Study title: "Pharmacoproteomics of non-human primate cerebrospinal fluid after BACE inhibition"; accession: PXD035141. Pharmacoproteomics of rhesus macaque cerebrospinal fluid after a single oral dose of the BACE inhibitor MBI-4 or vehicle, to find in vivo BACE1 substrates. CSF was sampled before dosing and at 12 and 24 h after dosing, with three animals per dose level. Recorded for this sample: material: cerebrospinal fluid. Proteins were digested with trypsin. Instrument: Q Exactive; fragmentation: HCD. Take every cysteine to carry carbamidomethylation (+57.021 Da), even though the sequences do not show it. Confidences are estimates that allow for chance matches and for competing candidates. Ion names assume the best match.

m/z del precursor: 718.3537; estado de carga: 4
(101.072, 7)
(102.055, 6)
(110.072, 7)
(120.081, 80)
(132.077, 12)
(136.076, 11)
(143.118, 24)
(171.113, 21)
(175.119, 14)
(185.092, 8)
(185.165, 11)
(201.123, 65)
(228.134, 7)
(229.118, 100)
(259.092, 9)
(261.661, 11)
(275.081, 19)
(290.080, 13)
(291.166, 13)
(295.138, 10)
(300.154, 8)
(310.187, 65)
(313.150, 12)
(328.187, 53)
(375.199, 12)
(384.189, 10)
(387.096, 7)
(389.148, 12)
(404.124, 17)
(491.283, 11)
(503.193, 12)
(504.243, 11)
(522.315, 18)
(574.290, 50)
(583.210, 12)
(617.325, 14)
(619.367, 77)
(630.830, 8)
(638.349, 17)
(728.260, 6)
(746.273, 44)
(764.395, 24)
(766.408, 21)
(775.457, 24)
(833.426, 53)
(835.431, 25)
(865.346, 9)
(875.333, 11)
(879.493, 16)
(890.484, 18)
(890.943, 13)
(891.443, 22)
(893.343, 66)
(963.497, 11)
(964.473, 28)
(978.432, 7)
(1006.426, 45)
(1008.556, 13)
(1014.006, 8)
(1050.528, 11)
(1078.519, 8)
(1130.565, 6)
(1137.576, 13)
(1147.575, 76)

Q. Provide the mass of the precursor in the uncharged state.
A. By the relation M = (m/z − 1.00728) × 4, M is 2869.386 Da.

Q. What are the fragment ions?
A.
175.12: y1+ +R
522.32: y4+ +PHL
261.66: y4++
619.37: y5+ +P
310.19: y5++
775.46: y7+ +GV
890.48: y8+ +N(+0.98)
833.43: y15++
890.94: y16++ +D
964.47: y17++ +F
1014.01: y18++ +V
229.12: b2+ +DL
328.19: b3+ +V
201.12: a2+
228.13: int IN
275.08: int NC
290.08: int CE
389.15: int CEV
404.12: int NCE
503.19: int NCEV
101.07: Imm-Q
102.06: Imm-E
110.07: Imm-H
120.08: Imm-F
891.44: y16++ M+1

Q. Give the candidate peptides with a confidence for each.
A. DLVINCEVFDPQEHGNIN(+0.98)GVPPHLR
Assignment confidence: firm